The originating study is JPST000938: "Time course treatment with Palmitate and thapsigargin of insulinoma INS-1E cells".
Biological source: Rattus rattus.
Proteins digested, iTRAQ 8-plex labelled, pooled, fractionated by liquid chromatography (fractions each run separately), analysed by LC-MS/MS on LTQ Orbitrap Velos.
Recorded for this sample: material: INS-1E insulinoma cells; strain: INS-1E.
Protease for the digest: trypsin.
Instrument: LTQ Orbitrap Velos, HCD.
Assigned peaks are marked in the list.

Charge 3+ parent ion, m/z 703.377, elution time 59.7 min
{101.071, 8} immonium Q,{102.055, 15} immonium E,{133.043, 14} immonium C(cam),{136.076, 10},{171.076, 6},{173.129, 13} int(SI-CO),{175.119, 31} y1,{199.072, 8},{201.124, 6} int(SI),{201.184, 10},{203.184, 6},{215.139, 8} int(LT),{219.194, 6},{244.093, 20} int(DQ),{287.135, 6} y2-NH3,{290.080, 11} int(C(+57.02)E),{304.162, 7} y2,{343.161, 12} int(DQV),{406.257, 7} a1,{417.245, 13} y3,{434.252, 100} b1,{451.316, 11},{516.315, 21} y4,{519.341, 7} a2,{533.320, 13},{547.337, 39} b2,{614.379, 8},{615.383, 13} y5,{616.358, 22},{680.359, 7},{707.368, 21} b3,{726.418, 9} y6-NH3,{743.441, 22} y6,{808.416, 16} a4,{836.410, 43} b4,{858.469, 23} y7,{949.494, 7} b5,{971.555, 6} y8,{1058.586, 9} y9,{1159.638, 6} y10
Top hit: (+304.21)-EIC(+57.02)ELTSIDQVVLER, very strong
PTMs: an iTRAQ 8-plex tag on the N-terminus and carbamidomethylation on C3
Molecular formula: C83[13C]7H154N23[15N]O31S
Intensity explained: 83%
Bonds covered: 14 of 14
From protein: Unconventional myosin-Ib (Myo1b, Q05096)
Neutral mass: 2107.109 Da